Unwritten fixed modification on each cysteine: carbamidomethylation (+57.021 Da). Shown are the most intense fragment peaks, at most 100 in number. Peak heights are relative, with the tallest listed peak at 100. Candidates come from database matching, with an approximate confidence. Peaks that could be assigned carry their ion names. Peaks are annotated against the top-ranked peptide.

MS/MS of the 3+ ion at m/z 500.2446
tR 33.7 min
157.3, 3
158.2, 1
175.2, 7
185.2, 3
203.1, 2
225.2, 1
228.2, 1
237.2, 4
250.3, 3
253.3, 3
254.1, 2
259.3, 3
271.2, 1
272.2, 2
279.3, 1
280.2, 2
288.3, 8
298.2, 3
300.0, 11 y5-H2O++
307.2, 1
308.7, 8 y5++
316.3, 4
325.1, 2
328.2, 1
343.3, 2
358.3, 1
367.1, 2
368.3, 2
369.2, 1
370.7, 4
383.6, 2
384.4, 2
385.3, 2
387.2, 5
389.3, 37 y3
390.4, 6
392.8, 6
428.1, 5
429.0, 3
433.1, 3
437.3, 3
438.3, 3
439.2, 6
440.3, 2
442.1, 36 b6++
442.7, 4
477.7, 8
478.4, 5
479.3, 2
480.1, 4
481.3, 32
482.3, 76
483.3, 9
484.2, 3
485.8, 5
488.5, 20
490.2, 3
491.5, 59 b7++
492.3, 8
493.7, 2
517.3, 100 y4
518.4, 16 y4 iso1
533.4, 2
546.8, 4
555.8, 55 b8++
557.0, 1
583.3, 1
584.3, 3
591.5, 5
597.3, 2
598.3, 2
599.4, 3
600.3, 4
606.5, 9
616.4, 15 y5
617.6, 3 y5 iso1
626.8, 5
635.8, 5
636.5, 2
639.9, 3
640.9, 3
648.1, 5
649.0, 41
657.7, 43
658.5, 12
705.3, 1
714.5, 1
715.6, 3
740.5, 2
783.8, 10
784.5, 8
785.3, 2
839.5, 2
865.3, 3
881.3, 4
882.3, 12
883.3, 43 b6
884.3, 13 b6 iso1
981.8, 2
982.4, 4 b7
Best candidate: FCQFHYVQELK
P(correct): 75%

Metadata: The sample derives from Arabidopsis thaliana. Conditions of this sample: material: recombinant phototropin2 protein. The protease here was trypsin. Setup: LTQ Orbitrap, CID. The fragment scans are low resolution (about ±0.5 m/z).